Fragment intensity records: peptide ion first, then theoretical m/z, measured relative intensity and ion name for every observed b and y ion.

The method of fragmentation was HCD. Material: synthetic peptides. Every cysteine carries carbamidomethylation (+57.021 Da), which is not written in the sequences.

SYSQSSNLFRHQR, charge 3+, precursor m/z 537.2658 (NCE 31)
175.119,2 (y(1))
251.103,8 (b(2))
298.672,1 (y(4)++)
303.178,1 (y(2))
338.135,1 (b(3))
372.207,1 (y(5)++)
428.749,1 (y(6)++)
440.236,2 (y(3))
485.770,1 (y(7)++)
529.286,5 (y(8)++)
572.802,22 (y(9)++)
636.831,15 (y(10)++)
654.310,1 (b(11)++)
680.347,100 (y(11)++)
761.879,3 (y(12)++)

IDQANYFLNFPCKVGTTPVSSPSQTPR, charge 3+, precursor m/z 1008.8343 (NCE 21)
229.118,2 (b(2))
272.172,4 (y(2))
357.177,8 (b(3))
373.219,2 (y(3))
428.214,8 (b(4))
501.278,1 (y(4))
528.278,47 (y(10)++)
542.257,8 (b(5))
578.801,13 (y(11)++)
629.325,2 (y(12)++)
657.836,5 (y(13)++)
685.363,17 (y(6))
705.320,12 (b(6))
707.370,1 (y(14)++)
771.418,5 (y(15)++)
772.395,15 (y(7))
806.385,3 (b(13)++)
851.433,2 (y(16)++)
852.389,12 (b(7))
855.919,17 (b(14)++)
859.427,22 (y(8))
884.430,5 (b(15)++)
899.959,66 (y(17)++)
934.954,12 (b(16)++)
958.495,6 (y(9))
965.473,13 (b(8))
973.494,28 (y(18)++)
985.477,33 (b(17)++)
1030.515,27 (y(19)++)
1055.548,100 (y(10))
1079.516,8 (b(9))
1083.538,6 (b(19)++)
1087.057,19 (y(20)++)
1127.054,5 (b(20)++)
1156.596,14 (y(11))
1160.591,31 (y(21)++)
1170.570,4 (b(21)++)
1226.584,16 (b(10))
1242.123,14 (y(22)++)
1257.643,5 (y(12))
1299.145,17 (y(23)++)
1314.665,18 (y(13))
1334.663,8 (y(24)++)
1398.692,1 (y(25)++)
1413.733,2 (y(14))
1456.206,1 (y(26)++)
1483.667,2 (b(12))
1710.831,3 (b(14))
1868.900,1 (b(16))
1969.948,4 (b(17))

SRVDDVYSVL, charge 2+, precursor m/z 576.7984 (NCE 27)
132.102,26 (y(1))
231.170,29 (y(2))
244.140,2 (b(2))
318.202,3 (y(3))
336.669,3 (b(6)++)
418.201,5 (b(7)++)
458.236,4 (b(4))
461.717,15 (b(8)++)
481.266,2 (y(4))
573.263,25 (b(5))
672.331,76 (b(6))
835.394,50 (b(7))
922.427,100 (b(8))
1021.495,42 (b(9))

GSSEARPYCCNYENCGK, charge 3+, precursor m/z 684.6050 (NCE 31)
145.061,44 (b(2))
147.113,24 (y(1))
204.134,53 (y(2))
343.167,5 (b(7)++)
361.135,4 (b(4))
364.165,87 (y(3))
385.661,7 (y(6)++)
478.208,87 (y(4))
504.714,9 (b(9)++)
522.697,3 (y(8)++)
588.274,46 (b(6))
602.713,5 (y(9)++)
607.250,100 (y(5))
732.771,10 (y(11)++)
770.314,77 (y(6))
810.821,17 (y(12)++)
846.340,71 (y(13)++)
848.390,23 (b(8))
884.357,46 (y(7))
910.861,30 (y(14)++)
954.377,56 (y(15)++)
1008.420,13 (b(9))
1044.387,28 (y(8))
1168.451,4 (b(10))
1204.418,11 (y(9))
1282.494,11 (b(11))
1464.534,8 (y(11))

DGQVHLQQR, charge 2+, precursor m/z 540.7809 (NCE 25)
173.056,2 (b(2))
175.119,11 (y(1))
301.114,37 (b(3))
303.178,10 (y(2))
341.193,25 (y(5)++)
390.727,13 (y(6)++)
400.183,12 (b(4))
431.236,24 (y(3))
454.757,3 (y(7)++)
483.267,100 (y(8)++)
537.242,16 (b(5))
544.320,34 (y(4))
650.326,15 (b(6))
681.379,66 (y(5))
778.384,3 (b(7))
780.448,19 (y(6))
906.443,3 (b(8))

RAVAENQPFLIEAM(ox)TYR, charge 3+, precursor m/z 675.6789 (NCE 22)
175.119,6 (y(1))
264.150,6 (b(5)++)
321.172,14 (b(6)++)
327.214,7 (b(3))
338.182,9 (y(2))
385.201,32 (b(7)++)
393.676,2 (y(6)++)
398.251,7 (b(4))
433.728,32 (b(8)++)
439.230,8 (y(3))
450.218,22 (y(7)++)
506.760,9 (y(8)++)
507.262,64 (b(9)++)
527.294,16 (b(5))
563.804,85 (b(10)++)
586.265,20 (y(4))
620.346,41 (b(11)++)
628.821,92 (y(10)++)
641.337,12 (b(6))
657.302,46 (y(5))
684.867,20 (b(12)++)
720.386,3 (b(13)++)
769.395,96 (b(7))
786.345,98 (y(6))
793.903,2 (b(14)++)
844.427,5 (b(15)++)
899.429,100 (y(7))
899.446,100 (y(15)++)
925.959,1 (b(16)++)
1012.513,45 (y(8))
1013.516,52 (b(9))
1126.600,29 (b(10))
1159.582,11 (y(9))
1239.684,7 (b(11))
1256.634,36 (y(10))

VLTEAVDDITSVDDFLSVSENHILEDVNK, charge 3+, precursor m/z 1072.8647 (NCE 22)
213.160,44 (b(2))
314.207,31 (b(3))
514.287,50 (b(5))
613.356,56 (b(6))
728.383,33 (b(7))
843.409,26 (b(8))
956.494,40 (b(9))
987.476,44 (y(17)++)
1080.526,50 (y(19)++)
1131.050,93 (y(20)++)
1302.619,100 (y(23)++)
1352.153,46 (y(24)++)
1387.672,57 (y(25)++)

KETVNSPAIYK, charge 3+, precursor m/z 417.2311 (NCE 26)
147.113,26 (y(1))
212.134,1 (y(3)++)
258.145,18 (b(2))
286.656,6 (b(5)++)
296.179,78 (y(5)++)
310.176,48 (y(2))
330.172,9 (b(6)++)
339.695,7 (y(6)++)
359.193,24 (b(3))
423.260,32 (y(3))
458.261,39 (b(4))
494.297,57 (y(4))
572.304,37 (b(5))
591.350,100 (y(5))
659.336,14 (b(6))
678.382,21 (y(6))
792.425,7 (y(7))
827.426,3 (b(8))

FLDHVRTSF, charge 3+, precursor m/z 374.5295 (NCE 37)
166.086,29 (y(1))
253.118,6 (y(2))
261.160,1 (b(2))
354.166,2 (y(3))
373.701,53 (y(6)++)
384.711,2 (b(6)++)
431.214,14 (y(7)++)
478.751,2 (b(8)++)
487.756,1 (y(8)++)
510.267,44 (y(4))
609.336,100 (y(5))
746.394,32 (y(6))
861.421,18 (y(7))

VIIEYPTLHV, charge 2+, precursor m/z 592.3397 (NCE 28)
118.086,1 (y(1))
213.160,78 (b(2))
255.145,23 (y(2))
283.668,2 (y(5)++)
326.244,13 (b(3))
365.200,5 (y(6)++)
368.229,6 (y(3))
455.286,10 (b(4))
469.277,3 (y(4))
486.263,8 (y(8)++)
542.805,1 (y(9)++)
566.330,62 (y(5))
618.350,2 (b(5))
729.393,66 (y(6))
858.436,48 (y(7))
971.520,100 (y(8))
1084.604,5 (y(9))

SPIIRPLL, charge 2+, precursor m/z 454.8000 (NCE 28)
132.102,45 (y(1))
185.092,26 (b(2))
245.186,11 (y(2))
298.176,34 (b(3))
342.239,24 (y(3))
498.340,100 (y(4))
611.424,41 (y(5))
664.414,10 (b(6))
724.508,54 (y(6))